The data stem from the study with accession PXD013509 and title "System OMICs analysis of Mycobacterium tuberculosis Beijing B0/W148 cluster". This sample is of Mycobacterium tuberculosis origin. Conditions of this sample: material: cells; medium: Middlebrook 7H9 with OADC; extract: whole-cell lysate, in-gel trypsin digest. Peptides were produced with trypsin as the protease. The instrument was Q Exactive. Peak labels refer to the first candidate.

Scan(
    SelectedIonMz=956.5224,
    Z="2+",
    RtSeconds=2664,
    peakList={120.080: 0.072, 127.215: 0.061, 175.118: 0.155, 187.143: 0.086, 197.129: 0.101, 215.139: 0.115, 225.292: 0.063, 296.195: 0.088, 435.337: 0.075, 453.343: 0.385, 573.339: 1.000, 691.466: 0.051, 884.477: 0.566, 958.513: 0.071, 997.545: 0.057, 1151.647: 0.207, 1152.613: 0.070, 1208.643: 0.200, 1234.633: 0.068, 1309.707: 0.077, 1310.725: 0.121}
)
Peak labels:
* 175.118 = y1
* 187.143 = a2
* 197.129 = b2-H2O
* 215.139 = b2
* 296.195 = b3-H2O
* 573.339 = y5
* 884.477 = y8
* 1151.647 = y11
* 1208.643 = y12
* 1309.707 = y13
Match: ITVSTTTGPGIPVDPSITR
Confidence: probable
Elemental formula: C83H142N22O29
Calculated mass: 1911.0313 Da
Organism: Mycobacterium tuberculosis
Observed mass: 1911.030 Da
Order taken from the database: I1-T2, V3-T6, P9-I11, P12-D14, P15-T18